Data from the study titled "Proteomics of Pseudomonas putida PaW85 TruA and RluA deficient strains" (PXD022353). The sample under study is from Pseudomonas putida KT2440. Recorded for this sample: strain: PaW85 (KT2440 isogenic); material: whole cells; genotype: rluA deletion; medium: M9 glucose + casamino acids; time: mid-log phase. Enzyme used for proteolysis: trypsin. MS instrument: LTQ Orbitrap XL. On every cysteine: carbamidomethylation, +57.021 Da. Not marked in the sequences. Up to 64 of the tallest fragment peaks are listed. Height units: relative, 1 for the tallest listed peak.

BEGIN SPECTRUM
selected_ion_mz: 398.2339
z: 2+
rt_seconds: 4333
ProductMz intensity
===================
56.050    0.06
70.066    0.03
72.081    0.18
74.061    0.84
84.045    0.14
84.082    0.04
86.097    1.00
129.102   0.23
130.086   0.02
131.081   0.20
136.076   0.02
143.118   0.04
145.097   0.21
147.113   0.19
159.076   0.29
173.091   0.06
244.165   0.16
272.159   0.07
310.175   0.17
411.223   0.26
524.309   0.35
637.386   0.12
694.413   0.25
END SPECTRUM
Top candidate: TGIITYK
Probability: 0.99
Formula: C37H62N8O11
Error: -0.7 ppm
Bond coverage: 6 of 6
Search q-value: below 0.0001
From protein: Phosphomethylpyrimidine synthase (thiC, Q88DA5)
Location: 505-511
Species: Pseudomonas putida
Neutral mass: 794.453 Da
What each peak is:
74.06: a1
84.08: imm(K-NH3)
86.10: imm(L/I)
129.10: y1-H2O
130.09: y1-NH3
131.08: a2
136.08: imm(Y)
147.11: y1
159.08: b2
244.17: a3
272.16: b3
310.18: y2
411.22: y3
524.31: y4
637.39: y5
694.41: y6